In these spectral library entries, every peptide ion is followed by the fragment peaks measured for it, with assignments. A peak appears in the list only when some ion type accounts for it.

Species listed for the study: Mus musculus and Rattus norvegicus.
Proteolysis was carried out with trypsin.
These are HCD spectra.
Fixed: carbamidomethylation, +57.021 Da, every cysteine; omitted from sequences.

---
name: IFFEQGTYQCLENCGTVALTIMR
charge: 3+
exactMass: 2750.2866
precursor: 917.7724
mz_array: [101.071, 102.055, 120.081, 133.043, 136.075, 175.119, 201.123, 215.139, 233.164, 243.134, 246.127, 258.108, 261.159, 267.150, 274.122, 275.081, 277.118, 292.129, 295.144, 306.160, 385.152, 403.165, 405.177, 408.228, 419.243, 424.186, 450.197, 517.209, 520.291, 537.270, 633.377, 665.327, 704.410, 803.479, 823.392, 904.525, 943.529, 961.548, 968.444, 986.466, 987.465, 1096.520, 1114.520, 1121.578, 1218.603, 1235.625, 1347.641]
intensity_array: [13, 8, 48, 27, 28, 35, 8, 9, 50, 14, 12, 8, 67, 7, 9, 15, 20, 15, 10, 23, 8, 11, 15, 13, 27, 8, 8, 10, 64, 15, 52, 15, 100, 58, 10, 26, 10, 76, 11, 9, 9, 7, 10, 35, 11, 40, 12]
label: ["imm Q", "imm E", "imm F", "imm C(cam)", "imm Y", "y1", "int. TV", "int. LT", "a2", "int. LE", "int. CL-CO", "int. EQ", "b2", "int. FF-CO", "int. CL", "int. NC", "int. FE", "int. YQ", "int. FF", "y2", "int. CLE-H2O", "int. CLE", "int. FEQ", "b3", "y3", "int. FFE", "int. QGTY", "int. CLEN", "y4", "b4", "y5", "b5", "y6", "y7", "b7", "y8", "y9-H2O", "y9", "b8-H2O", "b8", "b8 M+1", "b9-H2O", "b9", "y10", "y11-NH3", "y11", "y12-NH3"]
Confidence: very high